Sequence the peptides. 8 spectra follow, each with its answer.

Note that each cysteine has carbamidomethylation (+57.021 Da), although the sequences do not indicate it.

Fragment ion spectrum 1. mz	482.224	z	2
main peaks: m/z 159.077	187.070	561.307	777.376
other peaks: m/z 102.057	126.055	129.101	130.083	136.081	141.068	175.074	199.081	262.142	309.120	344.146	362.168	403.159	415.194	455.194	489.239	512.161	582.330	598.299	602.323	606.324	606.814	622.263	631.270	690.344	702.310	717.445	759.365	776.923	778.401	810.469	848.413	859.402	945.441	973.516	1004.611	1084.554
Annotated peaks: 262.142 is y_2+ +DK, 561.307 is y_4+ +WL, 690.344 is y_5+ +E, 777.376 is y_6+ +S, 848.413 is y_7+ +A, 187.070 is b_2+ +DA, 702.310 is b_6+, 129.101 is y_1-H2O+, 759.365 is y_6-H2O+, 159.077 is a_2+, 403.159 is int. SEW, 415.194 is int. WLD
Peptide: DASEWLDK
Certainty: firm, 99%
Theoretical neutral mass: 962.4345 Da | Intensity explained: 65% | Bonds covered: 5 of 7

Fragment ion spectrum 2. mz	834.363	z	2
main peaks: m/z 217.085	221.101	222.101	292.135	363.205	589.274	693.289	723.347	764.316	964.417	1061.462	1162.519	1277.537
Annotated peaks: 693.289 is y_6+, 764.316 is y_7+ +A, 964.417 is y_9+ +EA, 1061.462 is y_10+ +P, 1162.519 is y_11+ +T, 1277.537 is y_12+ +D, 292.135 is b_3+ +GYA
Peptide: GYAVDTPEAAAEACDK
Certainty: good, 90%
Theoretical neutral mass: 1666.7145 Da | Intensity explained: 70% | Bonds covered: 7 of 15

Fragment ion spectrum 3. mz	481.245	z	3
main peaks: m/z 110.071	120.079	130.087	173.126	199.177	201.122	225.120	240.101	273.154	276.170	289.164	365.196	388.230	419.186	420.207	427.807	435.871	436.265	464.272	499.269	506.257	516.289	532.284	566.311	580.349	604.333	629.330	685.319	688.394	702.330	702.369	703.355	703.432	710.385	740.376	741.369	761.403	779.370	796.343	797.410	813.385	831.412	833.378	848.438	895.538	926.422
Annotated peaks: 289.164 is y_2+ +NR, 388.230 is y_3+ +V, 516.289 is y_4+ +Q, 702.369 is y_6+ +GE, 831.412 is y_7+ +E, 365.196 is b_3+ +HLN, 464.272 is b_4+ +V, 740.376 is b_6+ +FE, 797.410 is b_7+ +G, 926.422 is b_8+ +E, 499.269 is y_4-NH3+, 685.319 is y_6-NH3+, 813.385 is y_7-H2O+, 779.370 is b_7-H2O+, 110.071 is imm. H, 120.079 is imm. F
Peptide: HLNVFEGEQVNR
Certainty: firm, 99%
Theoretical neutral mass: 1440.7110 Da | Intensity explained: 45% | Bonds covered: 8 of 11

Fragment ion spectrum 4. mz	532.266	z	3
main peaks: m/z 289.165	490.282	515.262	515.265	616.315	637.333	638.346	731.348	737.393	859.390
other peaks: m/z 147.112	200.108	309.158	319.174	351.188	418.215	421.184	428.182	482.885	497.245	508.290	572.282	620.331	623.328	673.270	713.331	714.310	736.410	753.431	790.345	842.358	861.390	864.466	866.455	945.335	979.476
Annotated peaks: 289.165 is y_2+ +NR, 418.215 is y_3+ +E, 515.262 is y_4+ +P, 616.315 is y_5+ +T, 731.348 is y_6+ +D, 859.390 is y_7+ +Q, 508.290 is b_5+, 637.333 is b_6+ +E, 319.174 is b_6++, 736.410 is b_7+ +V, 864.466 is b_8+ +Q, 979.476 is b_9+ +D, 497.245 is y_4-H2O+, 713.331 is y_6-H2O+, 714.310 is y_6-NH3+, 842.358 is y_7-NH3+, 490.282 is b_5-H2O+
Peptide: IGHTVEVQDTPENR
Certainty: firm, 99%
Theoretical neutral mass: 1593.7747 Da | Intensity explained: 47% | Bonds covered: 8 of 13

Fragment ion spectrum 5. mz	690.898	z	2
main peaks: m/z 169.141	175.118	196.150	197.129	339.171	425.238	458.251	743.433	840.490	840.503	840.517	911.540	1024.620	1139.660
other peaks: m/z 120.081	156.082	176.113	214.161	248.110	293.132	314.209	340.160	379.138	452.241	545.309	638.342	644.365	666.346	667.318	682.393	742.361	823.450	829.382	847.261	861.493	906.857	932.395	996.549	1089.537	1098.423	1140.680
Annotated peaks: 175.118 is y_1+ +R, 545.309 is y_5+, 644.365 is y_6+ +V, 743.433 is y_7+ +V, 840.490 is y_8+ +P, 911.540 is y_9+ +A, 1024.620 is y_10+ +I, 1139.660 is y_11+ +D, 638.342 is b_6+, 339.171 is b_3-H2O+, 682.393 is parent-NH3++, 197.129 is int. PV
Peptide: QLDIAPVVAEAVR
Certainty: firm, 99%
Theoretical neutral mass: 1379.7773 Da | Intensity explained: 48% | Bonds covered: 8 of 12

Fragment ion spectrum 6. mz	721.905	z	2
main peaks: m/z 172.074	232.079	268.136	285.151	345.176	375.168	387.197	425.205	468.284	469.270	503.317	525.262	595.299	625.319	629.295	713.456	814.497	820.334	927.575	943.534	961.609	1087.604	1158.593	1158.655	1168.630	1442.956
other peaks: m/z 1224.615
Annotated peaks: 503.317 is y_5+, 713.456 is y_7+ +PL, 814.497 is y_8+ +T, 927.575 is y_9+ +I, 1087.604 is y_10+ +C, 1158.655 is y_11+ +A, 172.074 is b_2+ +NG, 285.151 is b_3+ +L, 629.295 is b_6+ +ACI, 375.168 is int. CIT
Peptide: NGLACITPLSAVVK
Certainty: firm, 99%
Theoretical neutral mass: 1441.7963 Da | Intensity explained: 52% | Bonds covered: 7 of 13

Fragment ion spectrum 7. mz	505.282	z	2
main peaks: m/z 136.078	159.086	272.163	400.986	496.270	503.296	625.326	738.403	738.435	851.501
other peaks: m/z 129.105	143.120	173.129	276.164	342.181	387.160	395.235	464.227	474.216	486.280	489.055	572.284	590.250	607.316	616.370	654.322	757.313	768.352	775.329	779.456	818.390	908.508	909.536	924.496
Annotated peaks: 395.235 is y_3+ +TFK, 496.270 is y_4+ +T, 625.326 is y_5+ +E, 738.403 is y_6+ +I, 851.501 is y_7+ +I, 908.508 is y_8+ +G, 272.163 is b_3+ +TGI, 129.105 is y_1-H2O+, 607.316 is y_5-H2O+
Peptide: TGIIETTFK
Certainty: firm, 99%
Theoretical neutral mass: 1008.5492 Da | Intensity explained: 39% | Bonds covered: 6 of 8

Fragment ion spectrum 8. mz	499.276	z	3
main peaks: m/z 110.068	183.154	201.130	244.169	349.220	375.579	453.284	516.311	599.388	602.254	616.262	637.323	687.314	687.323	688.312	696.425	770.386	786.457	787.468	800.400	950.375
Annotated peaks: 244.169 is y_2+ +PK, 599.388 is y_5+ +IEL, 696.425 is y_6+ +P, 616.262 is b_5+, 687.314 is b_6+ +A, 800.400 is b_7+ +L
Peptide: YSDHIALPIELPK
Certainty: good, 90%
Theoretical neutral mass: 1494.8082 Da | Intensity explained: 48% | Bonds covered: 5 of 12

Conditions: Protease: trypsin. The instrument was Orbitrap Fusion.